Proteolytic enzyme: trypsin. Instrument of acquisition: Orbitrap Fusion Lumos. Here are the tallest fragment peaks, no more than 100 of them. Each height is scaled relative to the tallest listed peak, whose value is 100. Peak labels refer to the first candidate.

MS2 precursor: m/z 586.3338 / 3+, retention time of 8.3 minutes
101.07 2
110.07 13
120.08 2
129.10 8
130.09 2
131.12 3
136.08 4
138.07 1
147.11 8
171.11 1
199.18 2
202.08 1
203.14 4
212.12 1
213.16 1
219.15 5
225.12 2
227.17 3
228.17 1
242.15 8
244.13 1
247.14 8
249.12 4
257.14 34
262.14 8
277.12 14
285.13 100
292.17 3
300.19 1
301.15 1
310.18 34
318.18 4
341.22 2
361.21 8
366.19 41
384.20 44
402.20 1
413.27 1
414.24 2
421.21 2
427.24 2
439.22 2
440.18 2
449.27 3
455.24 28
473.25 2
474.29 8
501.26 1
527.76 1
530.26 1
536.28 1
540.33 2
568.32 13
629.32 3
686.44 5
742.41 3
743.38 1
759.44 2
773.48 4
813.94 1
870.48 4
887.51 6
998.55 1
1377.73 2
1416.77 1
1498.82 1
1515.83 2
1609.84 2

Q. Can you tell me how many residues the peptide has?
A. 16 residues.

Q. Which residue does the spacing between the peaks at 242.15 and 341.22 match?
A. The gap amounts to 99.07; the matching residue is valine (V) at residue mass 99.07.

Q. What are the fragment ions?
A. 147.11 is y1+ +K | 262.14 is y2+ +D | 361.21 is y3+ +V | 474.29 is y4+ +I | 686.44 is y6+ +VI | 773.48 is y7+ +S | 887.51 is y8+ +N | 1416.77 is y13+ | 1515.83 is y14+ +V | 242.15 is b2+ +IQ | 341.22 is b3+ +V | 742.41 is b7+ | 536.28 is b10++ +QNS | 129.10 is y1-H2O+ | 130.09 is y1-NH3+ | 244.13 is y2-H2O+ | 998.55 is y9-NH3+ | 1498.82 is y14-NH3+ | 813.94 is y15-NH3++ | 225.12 is b2-NH3+ | 527.76 is b10-NH3++ | 101.07 is imm(Q)

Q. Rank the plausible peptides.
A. IQVKDSAQNSVIIVDK, firm

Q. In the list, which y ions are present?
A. y1, y2, y3, y4, y6, y7, y8, y13 and y14.